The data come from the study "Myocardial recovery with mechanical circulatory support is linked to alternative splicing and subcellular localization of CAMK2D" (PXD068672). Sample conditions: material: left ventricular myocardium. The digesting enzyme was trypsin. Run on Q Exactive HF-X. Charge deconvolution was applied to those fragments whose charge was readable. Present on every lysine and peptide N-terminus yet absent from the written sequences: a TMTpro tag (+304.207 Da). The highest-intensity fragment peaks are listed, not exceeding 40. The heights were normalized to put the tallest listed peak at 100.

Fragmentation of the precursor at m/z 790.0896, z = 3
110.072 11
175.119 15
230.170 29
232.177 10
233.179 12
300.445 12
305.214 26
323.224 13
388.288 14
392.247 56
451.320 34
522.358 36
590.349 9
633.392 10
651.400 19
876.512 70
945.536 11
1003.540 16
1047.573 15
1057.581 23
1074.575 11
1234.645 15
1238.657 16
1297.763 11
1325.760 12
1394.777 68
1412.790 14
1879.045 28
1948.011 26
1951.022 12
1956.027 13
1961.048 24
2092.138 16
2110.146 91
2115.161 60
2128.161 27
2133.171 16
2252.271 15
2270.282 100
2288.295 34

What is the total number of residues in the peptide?
Number of residues: 13.

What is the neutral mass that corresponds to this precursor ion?
Applying (m/z − 1.00728) × 3 yields 2367.247 Da.

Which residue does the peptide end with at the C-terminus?
K (lysine).

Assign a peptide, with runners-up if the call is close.
1. SPTSSKES[Phospho]PQEAK: 98%

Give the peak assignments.
cleaved tag at 305.214, b1 at 392.247, y1 at 451.320, y2 at 522.358, b3 at 590.349, y3-H2O at 633.392, y3 at 651.400, y5 at 876.512, y6-H3PO4 at 945.536, y7-H3PO4 at 1074.575, a7 at 1297.763, b7 at 1325.760, b8-H3PO4 at 1394.777, y12-H3PO4 at 1879.045

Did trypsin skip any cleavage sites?
1 (after K6).